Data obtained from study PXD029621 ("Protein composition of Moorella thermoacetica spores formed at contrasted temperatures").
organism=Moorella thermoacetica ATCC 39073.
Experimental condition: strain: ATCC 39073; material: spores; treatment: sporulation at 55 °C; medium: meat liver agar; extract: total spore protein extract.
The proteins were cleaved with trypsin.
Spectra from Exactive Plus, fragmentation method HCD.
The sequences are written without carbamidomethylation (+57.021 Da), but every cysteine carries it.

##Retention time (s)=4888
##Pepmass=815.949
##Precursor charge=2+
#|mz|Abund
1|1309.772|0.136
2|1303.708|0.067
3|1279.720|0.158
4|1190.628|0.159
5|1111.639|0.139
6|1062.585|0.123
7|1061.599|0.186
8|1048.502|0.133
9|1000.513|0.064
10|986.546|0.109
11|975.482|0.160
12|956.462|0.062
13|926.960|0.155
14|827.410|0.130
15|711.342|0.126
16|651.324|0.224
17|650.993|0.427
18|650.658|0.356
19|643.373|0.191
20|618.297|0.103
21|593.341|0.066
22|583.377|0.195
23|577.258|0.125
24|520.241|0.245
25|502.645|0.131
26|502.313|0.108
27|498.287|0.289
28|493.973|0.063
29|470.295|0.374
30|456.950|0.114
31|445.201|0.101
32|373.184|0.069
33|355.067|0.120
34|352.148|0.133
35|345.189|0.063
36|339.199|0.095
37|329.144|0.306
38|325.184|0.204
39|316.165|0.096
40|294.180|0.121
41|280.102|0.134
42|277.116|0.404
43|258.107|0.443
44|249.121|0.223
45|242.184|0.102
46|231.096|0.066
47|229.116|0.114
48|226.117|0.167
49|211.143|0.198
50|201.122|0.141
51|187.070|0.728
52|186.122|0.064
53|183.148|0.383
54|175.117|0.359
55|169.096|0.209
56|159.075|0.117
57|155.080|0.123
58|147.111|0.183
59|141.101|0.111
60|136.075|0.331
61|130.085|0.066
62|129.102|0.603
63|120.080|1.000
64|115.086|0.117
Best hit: IKLDLPINFGPAFEG, probability 0.75
Measured neutral mass: 1629.883 Da
Peak assignments: y3 at 352.148, y5 at 520.241, y6 at 577.258, y10 at 1048.502, b2 at 242.184, b4 at 470.295, b5 at 583.377, b10 at 1111.639, b12 at 1279.720, y2-H2O at 187.070, internal GPA at 226.117, internal PAF at 316.165, internal PIN at 325.184, internal FGPA at 373.184, internal PAFE at 445.201, immonium F at 120.080